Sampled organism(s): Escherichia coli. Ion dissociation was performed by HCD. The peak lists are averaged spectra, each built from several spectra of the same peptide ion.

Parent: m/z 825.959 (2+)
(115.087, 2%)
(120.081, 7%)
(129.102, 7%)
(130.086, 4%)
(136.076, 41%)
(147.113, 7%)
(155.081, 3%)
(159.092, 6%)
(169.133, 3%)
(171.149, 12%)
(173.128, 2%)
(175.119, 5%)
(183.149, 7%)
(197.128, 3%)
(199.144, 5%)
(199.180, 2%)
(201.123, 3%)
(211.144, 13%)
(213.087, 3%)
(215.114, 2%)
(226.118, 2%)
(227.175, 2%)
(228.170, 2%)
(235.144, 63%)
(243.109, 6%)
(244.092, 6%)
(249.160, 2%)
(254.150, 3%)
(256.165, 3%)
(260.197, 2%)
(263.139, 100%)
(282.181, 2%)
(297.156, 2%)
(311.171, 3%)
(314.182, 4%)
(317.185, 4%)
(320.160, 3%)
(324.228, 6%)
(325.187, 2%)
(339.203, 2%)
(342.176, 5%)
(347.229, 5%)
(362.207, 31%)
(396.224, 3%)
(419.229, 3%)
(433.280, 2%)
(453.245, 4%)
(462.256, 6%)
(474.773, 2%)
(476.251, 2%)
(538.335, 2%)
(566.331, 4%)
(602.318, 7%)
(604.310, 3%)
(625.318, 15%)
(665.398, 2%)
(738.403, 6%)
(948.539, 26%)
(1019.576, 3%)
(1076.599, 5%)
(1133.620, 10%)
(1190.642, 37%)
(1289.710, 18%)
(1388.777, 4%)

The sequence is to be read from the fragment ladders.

The precursor appears at m/z 825.959 with charge 2+; its neutral mass is 1649.903 Da.

Start at 19.018 (water plus a proton) and follow the y series from the C-terminus:
y1 147.113: +128.095 = K
y2 260.197: +113.084 = L/I
y3 347.229: +87.032 = S
y4 462.256: +115.027 = D
y5 625.318: +163.062 = Y
y6 738.403: +113.085 = L/I
y8 948.539: +210.136 = a mass that would fit L/I + P
y9 1019.576: +71.037 = A
y10 1076.599: +57.023 = G
y11 1133.620: +57.021 = G
y12 1190.642: +57.022 = G
y13 1289.710: +99.068 = V
y14 1388.777: +99.067 = V
Gap from the last y ion to MH+: 262.13 = a mass that would fit V + Y

b series from the N-terminal end, starting value H+ (1.007):
b2 263.139: +262.132 = a mass that would fit V + Y
b3 362.207: +99.068 = V

That gives [262.132 Da]VVGGGA[210.136 Da]LYDSLK; these steps do not settle the rest. Mass does not tell L from I, so L stands for either.

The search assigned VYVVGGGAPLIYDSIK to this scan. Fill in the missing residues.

The gap of 262.132 is VY, calculated 262.132.
The gap of 210.136 is PL, calculated 210.137.
Calculated mass 1649.903 Da; observed 1649.903 Da.

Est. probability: 99%
Peak labels:
| m/z | ion |
|---|---|
| 147.113 | y(1)+ |
| 260.197 | y(2)+ |
| 347.229 | y(3)+ |
| 462.256 | y(4)+ |
| 625.318 | y(5)+ |
| 738.403 | y(6)+ |
| 948.539 | y(8)+ |
| 474.773 | y(8)++ |
| 1019.576 | y(9)+ |
| 1076.599 | y(10)+ |
| 1133.620 | y(11)+ |
| 1190.642 | y(12)+ |
| 1289.710 | y(13)+ |
| 1388.777 | y(14)+ |
| 263.139 | b(2)+ |
| 362.207 | b(3)+ |
| 129.102 | y(1)-H2O+ |
| 130.086 | y(1)-NH3+ |
| 235.144 | a(2)+ |
| 171.149 | internal VV-CO |
| 173.128 | internal SI-CO |
| 183.149 | internal PL-CO |
| 199.144 | internal VV |
| 199.180 | internal LI-CO |
| 201.123 | internal SI |
| 211.144 | internal PL |
| 226.118 | internal GAP |
| 227.175 | internal LI |
| 243.109 | internal GGGA |
| 256.165 | internal VVG |
| 282.181 | internal APL |
| 324.228 | internal PLI |
| 339.203 | internal GAPL |
| 419.229 | internal YVVG |
| 602.318 | internal PLIYD |
| 136.076 | imm(Y) |